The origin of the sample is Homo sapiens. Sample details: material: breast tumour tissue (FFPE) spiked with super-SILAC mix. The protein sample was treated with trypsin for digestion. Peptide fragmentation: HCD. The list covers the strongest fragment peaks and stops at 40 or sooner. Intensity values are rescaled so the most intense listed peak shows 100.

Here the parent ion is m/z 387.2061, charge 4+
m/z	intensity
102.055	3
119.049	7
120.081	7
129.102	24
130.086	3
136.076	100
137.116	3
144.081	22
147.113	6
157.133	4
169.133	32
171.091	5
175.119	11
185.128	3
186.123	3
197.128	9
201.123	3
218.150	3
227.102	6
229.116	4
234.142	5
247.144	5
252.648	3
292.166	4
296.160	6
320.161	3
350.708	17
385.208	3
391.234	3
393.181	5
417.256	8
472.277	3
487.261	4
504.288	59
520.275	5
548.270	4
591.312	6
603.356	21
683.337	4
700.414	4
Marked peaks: 175.119 = y1 +R, 417.256 = y4 +GGK, 504.288 = y5 +S, 252.648 = y5 2+, 603.356 = y6 +V, 700.414 = y7 +P, 350.708 = y7 2+, 234.142 = y7 3+, 292.166 = b2 +YK, 391.234 = b3 +V, 520.275 = b4 +E, 683.337 = b5 +Y, 487.261 = y5-NH3, 169.133 = int. PV-CO, 186.123 = int. GK, 197.128 = int. PV, 201.123 = int. VE-CO, 229.116 = int. VE, 102.055 = imm(E), 136.076 = imm(Y)
Match: YKVEYYPVSGGKR [99%]
Elemental formula: C72H108N18O20
Calculated mass: 1544.7987 Da
Precursor error: -2.2 ppm
Matched intensity: 70%
Protein match: Collagen alpha-1(XII) chain (COL12A1, Q99715)
Location: 1415-1427
Organism: Homo sapiens
Precursor neutral mass: 1544.795 Da
Residues whose order the peaks leave open: Y1-K2, G10-K12